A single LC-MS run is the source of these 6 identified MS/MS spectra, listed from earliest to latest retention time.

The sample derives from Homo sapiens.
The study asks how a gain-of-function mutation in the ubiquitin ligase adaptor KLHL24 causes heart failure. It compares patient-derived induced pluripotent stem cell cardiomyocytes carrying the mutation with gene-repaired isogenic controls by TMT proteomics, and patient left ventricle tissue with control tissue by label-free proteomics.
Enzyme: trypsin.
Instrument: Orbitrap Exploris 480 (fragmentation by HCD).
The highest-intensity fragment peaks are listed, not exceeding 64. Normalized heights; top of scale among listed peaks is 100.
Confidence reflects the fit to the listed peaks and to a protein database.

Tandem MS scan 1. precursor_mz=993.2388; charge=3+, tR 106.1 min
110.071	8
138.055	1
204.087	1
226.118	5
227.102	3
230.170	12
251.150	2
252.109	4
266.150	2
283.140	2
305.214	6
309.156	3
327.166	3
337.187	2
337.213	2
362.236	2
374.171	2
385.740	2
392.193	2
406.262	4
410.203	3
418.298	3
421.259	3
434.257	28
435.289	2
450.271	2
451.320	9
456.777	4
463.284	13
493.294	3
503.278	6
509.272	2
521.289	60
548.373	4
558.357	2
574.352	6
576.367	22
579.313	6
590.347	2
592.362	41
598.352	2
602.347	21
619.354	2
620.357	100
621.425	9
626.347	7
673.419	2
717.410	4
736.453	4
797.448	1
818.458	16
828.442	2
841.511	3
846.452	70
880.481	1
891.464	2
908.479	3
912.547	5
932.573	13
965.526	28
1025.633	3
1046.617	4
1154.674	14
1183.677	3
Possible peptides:
1. [+304.2071]-GTLPPAALEPQTTVIHNPVDGIK[+304.2071] at M+1 (confidence 99%)
Molecular formula: C122[13C]14H224N30[15N]4O39; Bonds covered: 14 of 22; From protein: Calcium/calmodulin-dependent protein kinase type II subunit beta (CAMK2B, Q13554); Residues: 370-392
Matched peaks:
110.071	8	immonium H
138.055	1	n/a
204.087	1	n/a
226.118	5	n/a
227.102	3	n/a
230.170	12	n/a
251.150	2	n/a
252.109	4	n/a
266.150	2	n/a
283.140	2	n/a
305.214	6	tag ion
309.156	3	n/a
327.166	3	n/a
337.187	2	n/a
337.213	2	n/a
362.236	2	b(1)
374.171	2	n/a
385.740	2	n/a
392.193	2	n/a
406.262	4	n/a
410.203	3	n/a
418.298	3	n/a
421.259	3	n/a
434.257	28	n/a
435.289	2	a(2)
450.271	2	n/a
451.320	9	y(1)
456.777	4	n/a
463.284	13	b(2)
493.294	3	n/a
503.278	6	n/a
509.272	2	n/a
521.289	60	n/a
548.373	4	a(3)
558.357	2	b(3)-H2O
574.352	6	n/a
576.367	22	b(3)
579.313	6	n/a
590.347	2	n/a
592.362	41	n/a
598.352	2	n/a
602.347	21	n/a
619.354	2	n/a
620.357	100	n/a
621.425	9	y(3)
626.347	7	n/a
673.419	2	b(4)
717.410	4	n/a
736.453	4	y(4)
797.448	1	n/a
818.458	16	n/a
828.442	2	n/a
841.511	3	b(6)
846.452	70	n/a
880.481	1	n/a
891.464	2	n/a
908.479	3	n/a
912.547	5	b(7)
932.573	13	y(6)
965.526	28	n/a
1025.633	3	b(8)
1046.617	4	y(7)
1154.674	14	b(9)
1183.677	3	y(8)

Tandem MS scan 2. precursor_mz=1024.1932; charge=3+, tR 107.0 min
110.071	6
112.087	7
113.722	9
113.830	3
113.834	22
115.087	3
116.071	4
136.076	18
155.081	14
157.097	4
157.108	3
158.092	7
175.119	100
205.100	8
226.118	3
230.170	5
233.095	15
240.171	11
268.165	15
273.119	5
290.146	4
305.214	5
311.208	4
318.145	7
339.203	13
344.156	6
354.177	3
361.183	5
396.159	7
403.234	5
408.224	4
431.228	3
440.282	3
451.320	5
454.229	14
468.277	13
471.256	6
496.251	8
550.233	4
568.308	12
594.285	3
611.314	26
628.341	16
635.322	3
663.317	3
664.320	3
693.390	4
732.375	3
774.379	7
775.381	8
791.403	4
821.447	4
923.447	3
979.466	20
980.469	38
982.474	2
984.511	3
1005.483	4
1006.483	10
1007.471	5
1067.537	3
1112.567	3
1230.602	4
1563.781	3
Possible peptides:
1. [+304.2071]-YPQQYQPSPLPVHYELLTDGYTR at M+1 (confidence 90%)
Molecular formula: C136[13C]7H210N32[15N]2O41; Bonds covered: 10 of 22; From protein: Putative RNA-binding protein 15B (RBM15B, Q8NDT2); Residues: 497-519
Matched peaks:
110.071	6	immonium H
112.087	7	immonium R-NH3
113.722	9	n/a
113.830	3	n/a
113.834	22	n/a
115.087	3	n/a
116.071	4	n/a
136.076	18	immonium Y
155.081	14	n/a
157.097	4	n/a
157.108	3	y(1)-H2O
158.092	7	y(1)-NH3
175.119	100	y(1)
205.100	8	n/a
226.118	3	n/a
230.170	5	n/a
233.095	15	n/a
240.171	11	n/a
268.165	15	n/a
273.119	5	n/a
290.146	4	n/a
305.214	5	tag ion
311.208	4	n/a
318.145	7	n/a
339.203	13	n/a
344.156	6	n/a
354.177	3	internal PQQ
361.183	5	n/a
396.159	7	n/a
403.234	5	n/a
408.224	4	n/a
431.228	3	n/a
440.282	3	a(1)
451.320	5	n/a
454.229	14	n/a
468.277	13	b(1)
471.256	6	n/a
496.251	8	y(4)
550.233	4	n/a
568.308	12	n/a
594.285	3	n/a
611.314	26	n/a
628.341	16	n/a
635.322	3	n/a
663.317	3	n/a
664.320	3	n/a
693.390	4	b(3)
732.375	3	n/a
774.379	7	n/a
775.381	8	n/a
791.403	4	n/a
821.447	4	b(4)
923.447	3	n/a
979.466	20	n/a
980.469	38	n/a
982.474	2	n/a
984.511	3	b(5)
1005.483	4	n/a
1006.483	10	n/a
1007.471	5	n/a
1067.537	3	y(9)
1112.567	3	b(6)
1230.602	4	y(10)
1563.781	3	y(13)

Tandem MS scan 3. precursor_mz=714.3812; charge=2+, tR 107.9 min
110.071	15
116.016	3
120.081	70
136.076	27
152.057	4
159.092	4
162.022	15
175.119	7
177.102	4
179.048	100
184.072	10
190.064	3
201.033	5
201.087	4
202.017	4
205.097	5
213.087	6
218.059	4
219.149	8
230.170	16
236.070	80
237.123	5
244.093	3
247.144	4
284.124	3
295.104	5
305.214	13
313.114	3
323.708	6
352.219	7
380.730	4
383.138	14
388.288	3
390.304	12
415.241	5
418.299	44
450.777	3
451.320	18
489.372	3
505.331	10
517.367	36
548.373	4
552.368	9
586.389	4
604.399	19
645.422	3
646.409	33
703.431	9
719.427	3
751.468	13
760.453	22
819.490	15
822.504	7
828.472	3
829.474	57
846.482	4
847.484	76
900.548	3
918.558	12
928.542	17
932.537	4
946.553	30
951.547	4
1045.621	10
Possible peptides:
1. [+304.2071]-LVEGGSVVFGC[+57.0215] (confidence 99%)
Molecular formula: C57[13C]7H103N13[15N]2O19S; Mass error: +1.9 ppm; Bonds covered: 10 of 10; From protein: Titin (TTN, Q8WZ42); Residues: 1093-1103
Matched peaks:
110.071	15	n/a
116.016	3	n/a
120.081	70	immonium F
136.076	27	n/a
152.057	4	n/a
159.092	4	n/a
162.022	15	n/a
175.119	7	n/a
177.102	4	internal FG-CO
179.048	100	y(1)
184.072	10	n/a
190.064	3	n/a
201.033	5	n/a
201.087	4	n/a
202.017	4	n/a
205.097	5	internal FG
213.087	6	n/a
218.059	4	y(2)-H2O
219.149	8	internal VF-CO
230.170	16	n/a
236.070	80	y(2)
237.123	5	n/a
244.093	3	internal EGG
247.144	4	internal VF
284.124	3	n/a
295.104	5	n/a
305.214	13	tag ion
313.114	3	n/a
323.708	6	n/a
352.219	7	n/a
380.730	4	n/a
383.138	14	y(3)
388.288	3	n/a
390.304	12	a(1)
415.241	5	n/a
418.299	44	b(1)
450.777	3	n/a
451.320	18	n/a
489.372	3	a(2)
505.331	10	n/a
517.367	36	b(2)
548.373	4	n/a
552.368	9	n/a
586.389	4	n/a
604.399	19	n/a
645.422	3	n/a
646.409	33	b(3)
703.431	9	b(4)
719.427	3	n/a
751.468	13	n/a
760.453	22	b(5)
819.490	15	a(6)
822.504	7	n/a
828.472	3	n/a
829.474	57	b(6)-H2O
846.482	4	n/a
847.484	76	b(6)
900.548	3	n/a
918.558	12	a(7)
928.542	17	b(7)-H2O
932.537	4	n/a
946.553	30	b(7)
951.547	4	n/a
1045.621	10	b(8)

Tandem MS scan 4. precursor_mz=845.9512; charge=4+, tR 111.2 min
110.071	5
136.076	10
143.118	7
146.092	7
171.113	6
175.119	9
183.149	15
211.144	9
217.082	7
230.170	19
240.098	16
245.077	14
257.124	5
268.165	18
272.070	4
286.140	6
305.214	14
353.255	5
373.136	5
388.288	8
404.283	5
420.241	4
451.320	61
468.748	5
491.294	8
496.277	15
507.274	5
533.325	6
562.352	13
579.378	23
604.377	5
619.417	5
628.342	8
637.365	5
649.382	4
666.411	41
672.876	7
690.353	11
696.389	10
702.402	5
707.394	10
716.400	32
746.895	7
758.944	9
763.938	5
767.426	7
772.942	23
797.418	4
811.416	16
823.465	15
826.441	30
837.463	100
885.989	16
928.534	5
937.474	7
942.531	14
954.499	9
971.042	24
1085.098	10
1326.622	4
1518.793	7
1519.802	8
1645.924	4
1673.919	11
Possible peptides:
1. [+304.2071]-WLSTRPEVASIEPLGLDEQQC[+57.0215]SQK[+304.2071] at M+1 (confidence 99%)
Molecular formula: C135[13C]14H241N35[15N]4O47S; Bonds covered: 16 of 23; From protein: Nuclear pore membrane glycoprotein 210 (NUP210, Q8TEM1); Residues: 56-79
Matched peaks:
110.071	5	n/a
136.076	10	n/a
143.118	7	internal VA-CO
146.092	7	n/a
171.113	6	internal VA
175.119	9	n/a
183.149	15	internal PL-CO
211.144	9	internal PL
217.082	7	internal DE-CO
230.170	19	n/a
240.098	16	n/a
245.077	14	internal DE
257.124	5	internal QQ
268.165	18	internal PLG
272.070	4	n/a
286.140	6	internal GLD
305.214	14	tag ion
353.255	5	n/a
373.136	5	internal DEQ
388.288	8	n/a
404.283	5	n/a
420.241	4	n/a
451.320	61	y(1)
468.748	5	y(5)-H2O 2+
491.294	8	b(1)
496.277	15	internal PLGLD
507.274	5	n/a
533.325	6	n/a
562.352	13	y(2)-NH3
579.378	23	y(2)
604.377	5	b(2)
619.417	5	n/a
628.342	8	n/a
637.365	5	b(8) 2+
649.382	4	y(3)-NH3
666.411	41	y(3)
672.876	7	n/a
690.353	11	n/a
696.389	10	n/a
702.402	5	n/a
707.394	10	b(10)-H2O 2+
716.400	32	b(10) 2+
746.895	7	n/a
758.944	9	n/a
763.938	5	b(11)-H2O 2+
767.426	7	n/a
772.942	23	b(11) 2+
797.418	4	n/a
811.416	16	n/a
823.465	15	n/a
826.441	30	y(4)
837.463	100	b(12) 2+
885.989	16	b(13) 2+
928.534	5	n/a
937.474	7	y(5)-NH3
942.531	14	b(14) 2+
954.499	9	y(5)
971.042	24	b(15) 2+
1085.098	10	b(17) 2+
1326.622	4	y(8)
1518.793	7	n/a
1519.802	8	n/a
1645.924	4	a(12)
1673.919	11	b(12)

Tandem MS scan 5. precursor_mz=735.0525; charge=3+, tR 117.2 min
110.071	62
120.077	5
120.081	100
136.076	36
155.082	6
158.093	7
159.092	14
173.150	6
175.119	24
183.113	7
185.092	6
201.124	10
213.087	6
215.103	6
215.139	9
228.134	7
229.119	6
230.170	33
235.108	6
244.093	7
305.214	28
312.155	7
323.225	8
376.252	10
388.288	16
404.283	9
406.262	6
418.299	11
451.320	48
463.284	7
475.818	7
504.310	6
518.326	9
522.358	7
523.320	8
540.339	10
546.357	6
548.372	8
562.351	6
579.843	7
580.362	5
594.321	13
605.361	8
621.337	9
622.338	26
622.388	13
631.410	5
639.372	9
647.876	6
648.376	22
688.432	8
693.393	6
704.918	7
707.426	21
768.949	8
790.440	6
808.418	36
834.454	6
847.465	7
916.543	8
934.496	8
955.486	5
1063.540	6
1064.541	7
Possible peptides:
1. [+304.2071]-TGMVDFALESGGGSILSTR at M+1 (confidence 99%)
Molecular formula: C88[13C]7H157N23[15N]2O32S; Bonds covered: 11 of 18; From protein: SUN domain-containing protein 1 (SUN1, O94901); Residues: 611-629
Matched peaks:
110.071	62	n/a
120.077	5	n/a
120.081	100	immonium F
136.076	36	n/a
155.082	6	n/a
158.093	7	y(1)-NH3
159.092	14	n/a
173.150	6	n/a
175.119	24	y(1)
183.113	7	n/a
185.092	6	n/a
201.124	10	n/a
213.087	6	n/a
215.103	6	n/a
215.139	9	n/a
228.134	7	n/a
229.119	6	n/a
230.170	33	n/a
235.108	6	n/a
244.093	7	n/a
305.214	28	tag ion
312.155	7	n/a
323.225	8	n/a
376.252	10	n/a
388.288	16	n/a
404.283	9	n/a
406.262	6	b(1)
418.299	11	n/a
451.320	48	n/a
463.284	7	b(2)
475.818	7	n/a
504.310	6	n/a
518.326	9	n/a
522.358	7	n/a
523.320	8	n/a
540.339	10	n/a
546.357	6	n/a
548.372	8	n/a
562.351	6	n/a
579.843	7	n/a
580.362	5	n/a
594.321	13	b(3)
605.361	8	n/a
621.337	9	n/a
622.338	26	n/a
622.388	13	n/a
631.410	5	n/a
639.372	9	n/a
647.876	6	n/a
648.376	22	n/a
688.432	8	n/a
693.393	6	b(4)
704.918	7	n/a
707.426	21	n/a
768.949	8	n/a
790.440	6	y(8)
808.418	36	b(5)
834.454	6	n/a
847.465	7	y(9)
916.543	8	n/a
934.496	8	y(10)
955.486	5	b(6)
1063.540	6	y(11)
1064.541	7	y(11) M+1

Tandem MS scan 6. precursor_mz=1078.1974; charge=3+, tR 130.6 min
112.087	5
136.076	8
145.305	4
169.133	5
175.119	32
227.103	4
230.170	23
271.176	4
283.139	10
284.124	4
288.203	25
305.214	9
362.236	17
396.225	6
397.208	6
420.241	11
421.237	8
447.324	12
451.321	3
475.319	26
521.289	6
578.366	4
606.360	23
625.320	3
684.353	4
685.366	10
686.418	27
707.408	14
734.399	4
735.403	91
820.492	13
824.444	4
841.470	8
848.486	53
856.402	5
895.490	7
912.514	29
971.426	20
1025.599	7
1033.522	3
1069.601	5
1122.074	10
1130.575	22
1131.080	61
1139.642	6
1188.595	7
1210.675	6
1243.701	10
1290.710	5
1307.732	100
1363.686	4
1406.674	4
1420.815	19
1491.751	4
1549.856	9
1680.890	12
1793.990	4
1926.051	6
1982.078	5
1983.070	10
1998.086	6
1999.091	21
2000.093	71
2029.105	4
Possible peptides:
1. [+304.2071]-DTYGDDPVSNQNIQYFLDRFYLSR at M+2 (confidence 85%)
2. none of these (confidence 15%)
Molecular formula: C139[13C]7H213N35[15N]2O46; Bonds covered: 8 of 23; From protein: [Pyruvate dehydrogenase (acetyl-transferring)] kinase isozyme 2, mitochondrial (PDK2, Q15119); Residues: 139-162
Matched peaks:
112.087	5	immonium R-NH3
136.076	8	immonium Y
145.305	4	n/a
169.133	5	n/a
175.119	32	y(1)
227.103	4	n/a
230.170	23	n/a
271.176	4	n/a
283.139	10	n/a
284.124	4	n/a
288.203	25	n/a
305.214	9	tag ion
362.236	17	n/a
396.225	6	n/a
397.208	6	n/a
420.241	11	b(1)
421.237	8	y(6) 2+
447.324	12	n/a
451.321	3	n/a
475.319	26	n/a
521.289	6	b(2)
578.366	4	n/a
606.360	23	n/a
625.320	3	n/a
684.353	4	b(3)
685.366	10	y(5)
686.418	27	n/a
707.408	14	n/a
734.399	4	n/a
735.403	91	n/a
820.492	13	n/a
824.444	4	y(6)-NH3
841.470	8	y(6)
848.486	53	n/a
856.402	5	b(5)
895.490	7	n/a
912.514	29	n/a
971.426	20	b(6)
1025.599	7	n/a
1033.522	3	n/a
1069.601	5	n/a
1122.074	10	y(18)-NH3 2+
1130.575	22	y(18) 2+
1131.080	61	y(18) 2+ M+1
1139.642	6	n/a
1188.595	7	n/a
1210.675	6	n/a
1243.701	10	n/a
1290.710	5	n/a
1307.732	100	n/a
1363.686	4	n/a
1406.674	4	n/a
1420.815	19	n/a
1491.751	4	n/a
1549.856	9	n/a
1680.890	12	n/a
1793.990	4	n/a
1926.051	6	n/a
1982.078	5	n/a
1983.070	10	n/a
1998.086	6	n/a
1999.091	21	n/a
2000.093	71	n/a
2029.105	4	n/a